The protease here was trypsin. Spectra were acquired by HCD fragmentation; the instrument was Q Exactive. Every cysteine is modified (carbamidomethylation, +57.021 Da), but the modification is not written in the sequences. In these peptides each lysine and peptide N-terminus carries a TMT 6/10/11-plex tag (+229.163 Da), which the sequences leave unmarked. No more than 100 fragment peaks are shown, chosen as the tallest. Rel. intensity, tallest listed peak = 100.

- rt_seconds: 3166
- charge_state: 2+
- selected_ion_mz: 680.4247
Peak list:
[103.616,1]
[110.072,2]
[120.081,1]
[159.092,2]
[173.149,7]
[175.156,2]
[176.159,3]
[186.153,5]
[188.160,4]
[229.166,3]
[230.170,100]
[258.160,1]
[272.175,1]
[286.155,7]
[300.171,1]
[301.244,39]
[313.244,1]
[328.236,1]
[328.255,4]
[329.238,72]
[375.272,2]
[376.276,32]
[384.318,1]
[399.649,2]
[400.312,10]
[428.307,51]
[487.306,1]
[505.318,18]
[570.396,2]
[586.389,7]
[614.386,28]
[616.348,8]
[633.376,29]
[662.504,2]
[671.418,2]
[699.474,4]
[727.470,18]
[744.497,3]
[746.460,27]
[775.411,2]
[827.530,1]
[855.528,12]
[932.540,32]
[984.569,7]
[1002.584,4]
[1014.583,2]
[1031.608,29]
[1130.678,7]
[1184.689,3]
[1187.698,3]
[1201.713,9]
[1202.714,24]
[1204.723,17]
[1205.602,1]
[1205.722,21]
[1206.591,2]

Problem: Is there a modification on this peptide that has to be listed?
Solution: No modifications to list.

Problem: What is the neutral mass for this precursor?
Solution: Take the m/z, subtract 1.00728, multiply what remains by 2, and you get 1358.835 Da.

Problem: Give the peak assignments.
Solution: 159.092 [imm(W)], 230.170 [intact tag], 258.160 [int VW-CO], 272.175 [int WL-CO], 286.155 [int VW], 300.171 [int WL], 301.244 [a1], 329.238 [b1], 376.276 [y1], 400.312 [a2], 428.307 [b2], 487.306 [y2-H2O], 505.318 [y2], 586.389 [a3], 614.386 [b3], 616.348 [y3-NH3], 633.376 [y3], 671.418 [precursor-H2O^2+], 699.474 [a4], 727.470 [b4], 746.460 [y4], 827.530 [a5], 855.528 [b5], 932.540 [y5], 984.569 [b6], 1014.583 [y6-NH3], 1031.608 [y6]

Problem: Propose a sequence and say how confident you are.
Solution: VVWLQEK [0.99]

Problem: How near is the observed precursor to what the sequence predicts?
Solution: The mass error is +1.5 ppm, as the calculated m/z is 680.4237.

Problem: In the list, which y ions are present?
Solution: y1, y2, y3, y4, y5 and y6.

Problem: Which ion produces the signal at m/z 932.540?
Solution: m/z 932.540 is y5: the last 5 residues (WLQEK), charge 1+.

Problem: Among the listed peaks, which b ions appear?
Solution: b1, b2, b3, b4, b5 and b6.